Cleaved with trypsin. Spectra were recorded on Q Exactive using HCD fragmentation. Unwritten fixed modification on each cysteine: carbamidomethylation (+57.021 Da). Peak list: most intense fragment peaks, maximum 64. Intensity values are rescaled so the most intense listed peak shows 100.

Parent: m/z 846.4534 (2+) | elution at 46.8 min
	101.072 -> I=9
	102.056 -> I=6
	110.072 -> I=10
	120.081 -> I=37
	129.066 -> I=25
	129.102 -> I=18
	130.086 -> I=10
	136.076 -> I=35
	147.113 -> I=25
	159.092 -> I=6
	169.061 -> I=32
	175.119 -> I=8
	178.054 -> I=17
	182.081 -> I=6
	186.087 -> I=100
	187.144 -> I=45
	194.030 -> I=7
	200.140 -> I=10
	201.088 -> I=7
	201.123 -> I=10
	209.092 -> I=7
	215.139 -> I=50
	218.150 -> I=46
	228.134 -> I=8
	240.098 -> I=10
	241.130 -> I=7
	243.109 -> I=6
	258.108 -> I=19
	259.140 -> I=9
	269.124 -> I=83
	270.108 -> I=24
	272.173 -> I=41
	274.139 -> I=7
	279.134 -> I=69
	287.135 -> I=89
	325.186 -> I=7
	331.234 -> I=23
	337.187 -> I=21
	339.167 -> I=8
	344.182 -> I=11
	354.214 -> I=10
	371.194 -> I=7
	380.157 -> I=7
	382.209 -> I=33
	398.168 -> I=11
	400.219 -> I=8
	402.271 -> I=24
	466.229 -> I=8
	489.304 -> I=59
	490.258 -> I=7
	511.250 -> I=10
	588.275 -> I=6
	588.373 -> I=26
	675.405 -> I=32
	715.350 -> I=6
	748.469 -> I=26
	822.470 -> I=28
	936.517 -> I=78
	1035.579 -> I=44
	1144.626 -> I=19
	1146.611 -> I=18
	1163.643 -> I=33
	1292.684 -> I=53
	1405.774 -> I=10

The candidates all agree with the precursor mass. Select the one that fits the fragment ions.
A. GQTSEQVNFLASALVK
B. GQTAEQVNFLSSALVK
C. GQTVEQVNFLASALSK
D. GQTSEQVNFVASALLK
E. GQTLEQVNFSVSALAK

E, which is GQTLEQVNFSVSALAK. Matched fragment ions of the b and y series: 5 for A, 4 for B, 4 for C, 4 for D and 16 for E.

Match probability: 99%
Explained peaks:
| m/z | ion |
|---|---|
| 186.087 | b2 |
| 287.135 | b3 |
| 269.124 | b3-H2O |
| 936.517 | y9 |
| 489.304 | y5 |
| 1292.684 | y12 |
| 215.139 | int. TL |
| 218.150 | y2 |
| 187.144 | int. TL-CO |
| 1035.579 | y10 |
| 120.081 | imm(F) |
| 1163.643 | y11 |
| 382.209 | b4-H2O |
| 675.405 | y7 |
| 169.061 | b2-NH3 |
| 822.470 | y8 |
| 588.373 | y6 |
| 147.113 | y1 |
| 270.108 | b3-NH3 |
| 402.271 | y4 |
| 331.234 | y3 |
| 258.108 | int. EQ |
| 1146.611 | y11-NH3 |
| 129.102 | y1-H2O |
| 344.182 | int. TLE |
| 1405.774 | y13 |
| 240.098 | int. EQ-H2O |
| 511.250 | b5-H2O |
| 201.123 | y2-NH3 |
| 130.086 | y1-NH3 |
| 200.140 | y2-H2O |
| 101.072 | imm(Q) |
| 259.140 | a3 |
| 228.134 | int. QV |
| 400.219 | b4 |
| 371.194 | int. LEQ |
| 274.139 | int. SVS |
| 102.056 | imm(E) |